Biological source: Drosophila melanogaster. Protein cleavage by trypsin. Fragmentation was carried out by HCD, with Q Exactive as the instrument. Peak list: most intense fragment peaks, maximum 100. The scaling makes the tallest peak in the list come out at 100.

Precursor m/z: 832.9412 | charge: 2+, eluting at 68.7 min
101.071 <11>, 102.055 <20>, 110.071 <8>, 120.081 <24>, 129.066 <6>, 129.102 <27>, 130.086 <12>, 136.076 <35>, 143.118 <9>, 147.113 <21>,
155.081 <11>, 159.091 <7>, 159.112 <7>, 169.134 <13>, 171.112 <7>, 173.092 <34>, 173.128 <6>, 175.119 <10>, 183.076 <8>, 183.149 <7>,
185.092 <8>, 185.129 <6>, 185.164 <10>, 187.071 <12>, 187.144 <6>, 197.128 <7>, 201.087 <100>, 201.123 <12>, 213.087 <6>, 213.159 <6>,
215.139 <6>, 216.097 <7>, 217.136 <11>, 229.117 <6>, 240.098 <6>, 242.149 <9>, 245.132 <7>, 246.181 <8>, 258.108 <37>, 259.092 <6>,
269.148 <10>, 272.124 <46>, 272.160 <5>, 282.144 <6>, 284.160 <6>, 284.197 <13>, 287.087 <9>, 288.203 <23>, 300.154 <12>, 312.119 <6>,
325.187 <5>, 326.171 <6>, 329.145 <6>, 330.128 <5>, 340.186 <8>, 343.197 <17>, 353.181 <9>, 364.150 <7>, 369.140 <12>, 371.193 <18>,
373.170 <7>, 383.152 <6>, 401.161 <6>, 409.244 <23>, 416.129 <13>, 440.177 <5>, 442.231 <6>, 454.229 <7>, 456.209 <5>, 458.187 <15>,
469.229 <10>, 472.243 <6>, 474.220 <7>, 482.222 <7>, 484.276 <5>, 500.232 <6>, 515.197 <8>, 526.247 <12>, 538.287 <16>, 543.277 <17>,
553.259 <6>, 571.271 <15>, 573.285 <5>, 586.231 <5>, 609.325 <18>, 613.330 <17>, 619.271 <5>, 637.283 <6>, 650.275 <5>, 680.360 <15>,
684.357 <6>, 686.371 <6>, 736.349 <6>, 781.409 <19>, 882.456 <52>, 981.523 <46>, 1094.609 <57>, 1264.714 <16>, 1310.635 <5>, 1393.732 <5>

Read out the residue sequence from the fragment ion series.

The precursor m/z of 832.9412 at charge 2+ translates to a neutral mass of 1663.868 Da.

y series, reading in from the C-terminus, initial value water plus a proton (19.018):
y1 147.113: +128.095 = K
y2 246.181: +99.068 = V
y3 409.244: +163.063 = Y
y4 538.287: +129.043 = E
y5 609.325: +71.038 = A
y6 680.360: +71.035 = A
y7 781.409: +101.049 = T
y8 882.456: +101.047 = T
y9 981.523: +99.067 = V
y10 1094.609: +113.086 = L/I
y12 1264.714: +170.105 = a mass that would fit A + V, or G + L/I
End of the y ladder to MH+: 400.16 = a gap of unknown composition

b series from the N-terminal end, starting value H+ (1.007):
b2 201.087: +200.080 = a mass that would fit A + E, or C + P
b3 272.124: +71.037 = A
b ion 458.187: +186.063 = a mass that would fit W, or A + D, or E + G
b ion 571.271: +113.084 = L/I
b ion 684.357: +113.086 = L/I

Across the two ladders, b 272.124 to the complement of y 1264.714: 129.04 = E
Across the two ladders, b 458.187 to the complement of y 1264.714: 57.02 = G

That gives [200.080]AEGLLVTTAAEYVK; these steps do not settle the rest. I and L are not distinguished.

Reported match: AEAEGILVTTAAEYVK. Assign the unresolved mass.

AE weighs 200.080, for the gap of 200.080.
The whole peptide comes to 1663.867 Da, against 1663.868 measured.

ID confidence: high
Interpreted peaks: 102.055 immonium E, 129.102 y1-H2O, 130.086 y1-NH3, 136.076 immonium Y, 143.118 internal-GI-CO, 147.113 y1, 171.112 internal-GI, 173.092 a2, 173.128 internal-VT-CO, 183.076 b2-H2O, 185.164 internal-LV-CO, 187.071 internal-EG, 201.087 b2, 201.123 internal-VT, 213.159 internal-LV, 240.098 internal-AEG-H2O, 246.181 y2, 258.108 internal-AEG, 272.124 b3, 282.144 internal-EGI-H2O, 284.197 internal-GIL, 300.154 internal-EGI, 312.119 internal-EAE-H2O, 330.128 internal-EAE, 364.150 internal-AEY, 371.193 internal-AEGI, 373.170 internal-TAAE, 383.152 b4-H2O, 409.244 y3, 440.177 b5-H2O, 458.187 b5, 538.287 y4, 543.277 a6, 553.259 b6-H2O, 571.271 b6, 609.325 y5, 680.360 y6, 684.357 b7, 781.409 y7, 882.456 y8, 981.523 y9, 1094.609 y10, 1264.714 y12